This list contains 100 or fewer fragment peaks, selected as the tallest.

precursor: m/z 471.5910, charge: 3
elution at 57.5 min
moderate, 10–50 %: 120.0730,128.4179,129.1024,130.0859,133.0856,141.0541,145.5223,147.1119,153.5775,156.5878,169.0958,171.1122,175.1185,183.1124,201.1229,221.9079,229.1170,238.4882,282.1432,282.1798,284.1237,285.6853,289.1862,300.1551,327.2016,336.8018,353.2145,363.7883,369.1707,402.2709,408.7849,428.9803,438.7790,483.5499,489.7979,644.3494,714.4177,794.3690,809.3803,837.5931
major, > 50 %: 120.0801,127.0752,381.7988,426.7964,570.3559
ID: EVAVESIDPALAAK (90%)
Chemical formula: C62H105N15O22
Monoisotopic mass: 1411.7559 Da
Matched intensity: 35%
Backbone bonds with an ion: 6 of 13
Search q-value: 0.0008
From protein: Polyribonucleotide nucleotidyltransferase (pnp, A0A0K2GJQ2)
Taxon: Nitrospira moscoviensis
Neutral mass: 1411.751 Da
Order not shown by the fragments: E1-V2, V4-D8, P9-A10
Assignments: 129.1024 -> y1-18, 130.0859 -> y1-17, 147.1119 -> y1, 201.1229 -> a2, 229.1170 -> b2, 282.1432 -> b3-18, 282.1798 -> internal-PAL, 284.1237 -> internal-DPA, 285.6853 -> y6^2+, 289.1862 -> y3, 300.1551 -> b3, 327.2016 -> internal-ALAA, 353.2145 -> internal-PALA, 402.2709 -> y4, 570.3559 -> y6

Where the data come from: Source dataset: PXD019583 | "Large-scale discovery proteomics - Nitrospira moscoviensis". Sample: Nitrospira moscoviensis. Experimental condition: run type: fraction series; strain: M-1; genome: NZ_CP011801.1; material: cells; medium: NOB mineral salts medium with nitrite; setting: membrane bioreactor, steady state; extract: soluble protein fraction, high pH reversed-phase fractionated; fraction: high pH fraction 2. The proteins underwent trypsin digestion. Instrument for these spectra: Q Exactive.